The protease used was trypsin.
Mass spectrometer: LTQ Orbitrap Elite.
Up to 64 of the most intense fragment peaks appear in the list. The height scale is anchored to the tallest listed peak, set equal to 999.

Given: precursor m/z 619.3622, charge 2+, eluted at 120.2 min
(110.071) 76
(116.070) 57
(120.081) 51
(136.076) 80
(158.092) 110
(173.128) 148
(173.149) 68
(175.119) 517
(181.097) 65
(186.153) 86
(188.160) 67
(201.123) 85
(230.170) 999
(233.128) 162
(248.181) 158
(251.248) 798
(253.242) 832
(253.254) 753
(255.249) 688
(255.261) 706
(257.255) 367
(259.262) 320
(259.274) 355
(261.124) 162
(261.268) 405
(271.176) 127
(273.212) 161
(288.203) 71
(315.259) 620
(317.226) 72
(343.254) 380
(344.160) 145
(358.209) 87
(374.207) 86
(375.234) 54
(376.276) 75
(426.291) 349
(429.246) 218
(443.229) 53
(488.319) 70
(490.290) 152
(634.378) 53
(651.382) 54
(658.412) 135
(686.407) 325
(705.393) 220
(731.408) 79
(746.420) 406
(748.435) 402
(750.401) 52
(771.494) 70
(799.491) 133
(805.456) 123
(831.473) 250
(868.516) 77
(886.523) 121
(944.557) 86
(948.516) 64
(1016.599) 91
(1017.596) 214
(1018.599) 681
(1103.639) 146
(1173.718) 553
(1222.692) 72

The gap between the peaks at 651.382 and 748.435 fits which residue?
The observed gap, 97.053, agrees with the residue mass of proline (P), 97.053.

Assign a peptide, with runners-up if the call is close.
[+229.1629]-LM[+15.9949]PYLSIR
Confidence: near certain
Alternative assignments: none found

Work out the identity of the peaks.
* 136.076 = imm(Y)
* 158.092 = y1-NH3
* 175.119 = y1
* 230.170 = cleaved tag
* 271.176 = y2-NH3
* 288.203 = y2
* 315.259 = a1
* 343.254 = b1
* 358.209 = y3-NH3
* 375.234 = y3
* 426.291 = b2-CH4SO
* 488.319 = y4
* 490.290 = b2
* 651.382 = y5
* 686.407 = b4-CH4SO
* 731.408 = y6-NH3
* 748.435 = y6
* 750.401 = b4
* 799.491 = b5-CH4SO
* 831.473 = y7-CH4SO
* 886.523 = b6-CH4SO

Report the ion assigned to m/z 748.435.
Identity of m/z 748.435: y6 - the last 6 residues (PYLSIR), charge 1+.

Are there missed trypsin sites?
No missed cleavages.

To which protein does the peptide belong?
Vitellinogen open beta-sheet domain-containing protein (MGAL_10B011716, A0A8B6HL13), residues 445 to 452; the same sequence is also encoded elsewhere (other genes: 2).

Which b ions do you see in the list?
b1, b2 and b4.